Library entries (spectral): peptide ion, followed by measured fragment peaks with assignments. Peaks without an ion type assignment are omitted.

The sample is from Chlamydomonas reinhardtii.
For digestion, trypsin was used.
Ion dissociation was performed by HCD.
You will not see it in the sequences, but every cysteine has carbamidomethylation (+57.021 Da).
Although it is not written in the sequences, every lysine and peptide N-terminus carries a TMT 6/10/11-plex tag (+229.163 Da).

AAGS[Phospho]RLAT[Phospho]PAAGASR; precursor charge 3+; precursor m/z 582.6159
112.087 14 imm. R-NH3
157.108 4 y1-H2O
158.092 17 y1-NH3
175.118 47 y1
230.169 61 whole tag
245.123 8 y2-NH3
273.212 8 a1
301.206 14 b1
327.696 24 b5-H3PO4^2
372.243 5 b2
384.237 4 b6-H3PO4^2
390.208 3 y4
392.208 4 y9-H3PO4^2
419.758 11 b7-H3PO4^2
461.245 10 y5
532.283 11 y6
612.309 4 y7-NH3
629.334 100 y7
712.373 4 y8-H3PO4
783.409 9 y9-H3PO4
896.490 4 y10-H3PO4
Chance of being right: 0.99

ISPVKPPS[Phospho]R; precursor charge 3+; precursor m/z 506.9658
112.086 1 imm. R-NH3
175.118 2 y1
230.169 17 whole tag
244.139 2 y2-H3PO4
315.257 4 a1
341.191 1 y3-H3PO4
343.252 6 b1
398.253 1 y5-H3PO4^2
430.284 6 b2
438.243 8 y4-H3PO4
474.303 100 prec-H3PO4^3
492.333 28 b5^2
496.313 7 y7-H3PO4^2
539.829 14 y8-H3PO4^2
554.383 1 internal PVK
626.403 2 b4
641.415 3 internal SPVK
795.499 1 y5-H3PO4
991.619 2 y7-H3PO4
1078.650 2 y8-H3PO4
Chance of being right: 0.99

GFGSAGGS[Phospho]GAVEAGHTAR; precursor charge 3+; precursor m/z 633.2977
110.071 15 imm. H
158.092 5 y1-NH3
175.118 25 y1
230.169 100 whole tag
233.629 3 y4-H2O^2
246.155 5 y2
287.191 5 b1
306.663 3 y6^2
347.201 11 y3
362.179 5 y7-H2O^2
367.171 3 internal AGHT
484.262 5 y4
491.279 11 b3
541.283 21 y5
560.302 12 b4-H2O
578.311 24 b4
612.319 32 y6
621.353 6 a5
649.346 26 b5
706.370 18 b6
723.351 6 y7-H2O
741.361 43 y7
763.393 5 b7
832.418 4 b8-H3PO4
840.428 16 y8
889.432 13 b9-H3PO4
960.470 17 b10-H3PO4
Chance of being right: 0.99

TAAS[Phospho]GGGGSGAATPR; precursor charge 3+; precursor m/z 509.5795
112.087 37 imm. R-NH3
157.108 5 y1-H2O
158.092 34 y1-NH3
175.119 85 y1
184.071 37 internal GGS-H2O
200.103 6 internal GAA
202.082 8 internal GGS
230.170 77 whole tag
249.145 7 y5-H2O^2
255.145 72 y2-NH3
272.171 62 y2
331.217 34 b1
373.219 31 y3
402.253 50 b2
426.246 31 y4-H2O
444.255 81 y4
445.300 7 a3
455.282 18 b3-H2O
473.289 32 b3
515.293 53 y5
542.311 7 b4-H3PO4
572.314 100 y6
599.336 48 b5-H3PO4
656.355 65 b6-H3PO4
659.347 28 y7
713.376 35 b7-H3PO4
716.367 18 y8
755.382 7 y9-H2O
770.399 25 b8-H3PO4
773.391 7 y9
Chance of being right: 0.99